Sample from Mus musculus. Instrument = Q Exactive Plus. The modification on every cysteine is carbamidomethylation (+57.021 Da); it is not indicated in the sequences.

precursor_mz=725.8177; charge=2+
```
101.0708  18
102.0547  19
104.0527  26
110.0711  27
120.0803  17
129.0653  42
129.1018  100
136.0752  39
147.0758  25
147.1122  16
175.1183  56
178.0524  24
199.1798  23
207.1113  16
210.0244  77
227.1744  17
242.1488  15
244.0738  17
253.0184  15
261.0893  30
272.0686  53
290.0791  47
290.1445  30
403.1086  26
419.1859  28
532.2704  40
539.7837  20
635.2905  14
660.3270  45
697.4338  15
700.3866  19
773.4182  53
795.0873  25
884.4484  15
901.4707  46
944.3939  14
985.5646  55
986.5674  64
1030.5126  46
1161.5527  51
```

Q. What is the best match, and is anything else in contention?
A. ECMEQLQLEDR [0.99]

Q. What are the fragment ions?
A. 101.0708 is Q immonium | 102.0547 is a_1 | 104.0527 is M immonium | 175.1183 is y_1 | 242.1488 is internal QL | 261.0893 is internal ME | 272.0686 is b_2-H2O | 290.0791 is b_2 | 290.1445 is y_2 | 403.1086 is b_3-H2O | 419.1859 is y_3 | 532.2704 is y_4 | 660.3270 is y_5 | 773.4182 is y_6 | 884.4484 is y_7-NH3 | 901.4707 is y_7 | 1030.5126 is y_8 | 1161.5527 is y_9

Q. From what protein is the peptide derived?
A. Zinc finger protein 106 (Znf106, O88466), residues 1612 to 1622.

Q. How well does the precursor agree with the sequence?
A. Error in ppm: -1.4 (calculated m/z 725.8187).